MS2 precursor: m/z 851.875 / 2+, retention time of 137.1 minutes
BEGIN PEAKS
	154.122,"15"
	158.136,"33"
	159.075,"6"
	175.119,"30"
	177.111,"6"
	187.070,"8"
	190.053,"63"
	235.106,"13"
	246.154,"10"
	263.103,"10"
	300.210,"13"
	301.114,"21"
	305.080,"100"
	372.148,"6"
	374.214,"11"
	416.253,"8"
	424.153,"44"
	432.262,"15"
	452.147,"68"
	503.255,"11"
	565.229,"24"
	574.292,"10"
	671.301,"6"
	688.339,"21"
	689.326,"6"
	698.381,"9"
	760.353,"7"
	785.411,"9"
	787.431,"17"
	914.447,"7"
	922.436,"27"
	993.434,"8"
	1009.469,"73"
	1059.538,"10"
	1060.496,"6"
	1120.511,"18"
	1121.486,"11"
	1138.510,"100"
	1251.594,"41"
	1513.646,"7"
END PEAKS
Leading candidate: [+42.0106]-M[+15.9949]DFIESAYNAEQAR
Assignment confidence: secure
Close rivals: none
Formula: C72H107N19O27S | Backbone bonds with an ion: 12 of 13 | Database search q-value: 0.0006 | Protein match: AP2/ERF domain-containing protein (CHLRE_07g353500v5, A0A2K3DLG6) | Location: 1-14 | Protein's organism: Chlamydomonas reinhardtii | Precursor neutral mass: 1701.735 Da | Residues whose order the peaks leave open: A7-Y8
Fragment assignments: internal-SA = 159.075; y1 = 175.119; b1 = 190.053; internal-AY = 235.106; y2 = 246.154; internal-DF = 263.103; b2 = 305.080; y3 = 374.214; a3 = 424.153; b3 = 452.147; y4 = 503.255; b4 = 565.229; y5 = 574.292; y6 = 688.339; y8 = 922.436; y9 = 1009.469; y10-NH3 = 1121.486; y10 = 1138.510; y11 = 1251.594

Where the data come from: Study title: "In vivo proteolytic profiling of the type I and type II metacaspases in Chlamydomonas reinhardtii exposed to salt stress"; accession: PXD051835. Species sampled: Chlamydomonas reinhardtii. The study maps in vivo protease substrates of the two metacaspases (type I and type II) of the green alga Chlamydomonas reinhardtii under standard conditions and salt stress. Wild type and each metacaspase mutant were differentially labelled at protein N-termini, mixed 1:1, and N-terminal peptides enriched, giving four mixed samples (two mutants by two conditions). Cell lysis, protein N-termini and lysines butyrylated with light (wild type) or heavy 13C4 (mutant) NHS-butyrate, 1:1 mixing, ArgC-like trypsin digestion, SCX N-terminal peptide enrichment, methionine oxidation; nanoLC C18, Q Exactive HF DDA top-8. Recorded for this sample: material: cells; extract: N-terminal peptides enriched by strong cation exchange; mix: wild type (light label) and metacaspase mutant (heavy label). Digestion enzyme: trypsin. Acquired on Q Exactive HF with HCD.